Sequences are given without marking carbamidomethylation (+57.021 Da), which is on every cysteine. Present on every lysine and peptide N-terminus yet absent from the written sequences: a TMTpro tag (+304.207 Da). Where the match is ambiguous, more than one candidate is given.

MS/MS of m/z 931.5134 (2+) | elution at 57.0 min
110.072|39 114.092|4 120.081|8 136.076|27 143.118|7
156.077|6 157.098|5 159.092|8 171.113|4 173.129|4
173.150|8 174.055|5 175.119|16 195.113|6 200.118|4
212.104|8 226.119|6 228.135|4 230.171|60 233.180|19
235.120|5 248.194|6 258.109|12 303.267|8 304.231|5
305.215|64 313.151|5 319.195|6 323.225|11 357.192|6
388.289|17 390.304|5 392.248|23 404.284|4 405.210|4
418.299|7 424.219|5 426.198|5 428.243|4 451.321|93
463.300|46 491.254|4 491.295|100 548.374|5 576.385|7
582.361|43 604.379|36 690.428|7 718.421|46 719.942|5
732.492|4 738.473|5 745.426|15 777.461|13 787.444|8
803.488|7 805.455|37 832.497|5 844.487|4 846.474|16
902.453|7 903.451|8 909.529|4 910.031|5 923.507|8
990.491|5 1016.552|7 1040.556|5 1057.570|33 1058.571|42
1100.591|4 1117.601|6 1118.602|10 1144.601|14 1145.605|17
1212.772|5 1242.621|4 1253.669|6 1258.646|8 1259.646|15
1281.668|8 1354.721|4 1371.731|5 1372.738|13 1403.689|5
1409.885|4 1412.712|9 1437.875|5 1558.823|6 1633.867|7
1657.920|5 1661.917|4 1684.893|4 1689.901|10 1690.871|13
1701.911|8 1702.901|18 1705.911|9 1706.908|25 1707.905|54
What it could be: {"WLNSPNTYMK": 0.99}
Cleavages seen: 8 of 9
Species: Homo sapiens
Observed mass: 1861.012 Da
Order not fixed by the main ion series: P5-N6
Annotated peaks:
m/z 136.08: imm(Y)
m/z 159.09: imm(W)
m/z 212.10: PN internal
m/z 228.14: LN internal
m/z 305.22: tag ion
m/z 313.15: PNT internal
m/z 451.32: y1
m/z 463.30: a1
m/z 491.30: b1
m/z 576.39: a2
m/z 582.36: y2
m/z 604.38: b2
m/z 690.43: a3
m/z 718.42: b3
m/z 745.43: y3
m/z 777.46: a4
m/z 787.44: b4-H2O
m/z 805.46: b4
m/z 846.47: y4
m/z 1016.55: b6
m/z 1057.57: y6
m/z 1058.57: y6+i
m/z 1117.60: b7
m/z 1144.60: y7
m/z 1145.61: y7+i
m/z 1258.65: y8
m/z 1371.73: y9

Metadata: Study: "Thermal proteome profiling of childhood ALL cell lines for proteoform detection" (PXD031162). Sample organism: Homo sapiens. Proteins were subjected to digestion with trypsin. MS/MS on Q Exactive HF, fragmentation by HCD.